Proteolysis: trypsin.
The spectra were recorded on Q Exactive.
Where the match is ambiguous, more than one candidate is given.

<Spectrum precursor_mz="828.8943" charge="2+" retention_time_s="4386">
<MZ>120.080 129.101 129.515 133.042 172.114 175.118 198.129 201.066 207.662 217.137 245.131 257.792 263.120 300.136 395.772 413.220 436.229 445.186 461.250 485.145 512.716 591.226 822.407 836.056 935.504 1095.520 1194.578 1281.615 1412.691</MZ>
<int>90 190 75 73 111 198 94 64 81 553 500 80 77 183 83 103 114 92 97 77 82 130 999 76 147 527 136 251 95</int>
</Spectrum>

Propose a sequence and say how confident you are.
{"MLMSVC(cam)IPTYGQTR": "99%"}

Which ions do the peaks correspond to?
175.118: y1, 461.250: y4, 822.407: y7, 935.504: y8, 1095.520: y9, 1194.578: y10, 1281.615: y11, 1412.691: y12, 245.131: b2, 445.186: b4-H2O, 217.137: a2, 133.042: immonium C(cam)

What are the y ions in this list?
y1, y4, y7, y8, y9, y10, y11 and y12.

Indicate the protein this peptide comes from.
Glycosyltransferase 2-like domain-containing protein (NITMOv2_3494, A0A0K2GG15), residues 1 to 14.